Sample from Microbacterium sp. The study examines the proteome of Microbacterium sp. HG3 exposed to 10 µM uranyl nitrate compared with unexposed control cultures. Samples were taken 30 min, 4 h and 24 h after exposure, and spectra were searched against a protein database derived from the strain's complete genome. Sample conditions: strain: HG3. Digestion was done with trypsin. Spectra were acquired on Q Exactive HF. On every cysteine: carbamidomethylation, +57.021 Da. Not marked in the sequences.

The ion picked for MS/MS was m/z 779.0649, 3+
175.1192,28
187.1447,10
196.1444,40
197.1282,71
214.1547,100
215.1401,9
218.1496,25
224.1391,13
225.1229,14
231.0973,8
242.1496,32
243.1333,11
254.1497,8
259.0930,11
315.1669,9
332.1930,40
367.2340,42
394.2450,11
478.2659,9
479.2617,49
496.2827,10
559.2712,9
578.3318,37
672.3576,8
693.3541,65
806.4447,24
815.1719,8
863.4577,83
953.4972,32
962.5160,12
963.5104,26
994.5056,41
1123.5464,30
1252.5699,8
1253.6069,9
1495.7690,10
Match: QLGITEKAEIEEMGIDVFNAK
Estimated confidence: high, 99%
PTMs: none
Elemental formula: C102H167N25O35S
Theoretical neutral mass: 2334.1777 Da
Precursor error: -2.1 ppm
Cleavages seen: 11 of 20
Protein: Isoleucine--tRNA ligase (ileS, A0A4Y4B5N8)
Protein positions: 109-129
Observed mass: 2334.173 Da
Order not fixed by the main ion series: Q1-L2, G3-I10, A20-K21
Peak labels:
m/z 187.1447: internal-IT-CO
m/z 197.1282: internal-IT-H2O
m/z 214.1547: a2
m/z 215.1401: internal-IT
m/z 218.1496: y2
m/z 224.1391: b2-H2O
m/z 225.1229: b2-NH3
m/z 231.0973: internal-TE
m/z 242.1496: b2
m/z 243.1333: internal-EI
m/z 259.0930: internal-EE
m/z 315.1669: y3-NH3
m/z 332.1930: y3
m/z 394.2450: b4-H2O
m/z 479.2617: y4
m/z 496.2827: b5-NH3
m/z 578.3318: y5
m/z 693.3541: y6
m/z 806.4447: y7
m/z 863.4577: y8
m/z 953.4972: b9-NH3
m/z 994.5056: y9
m/z 1123.5464: y10
m/z 1252.5699: y11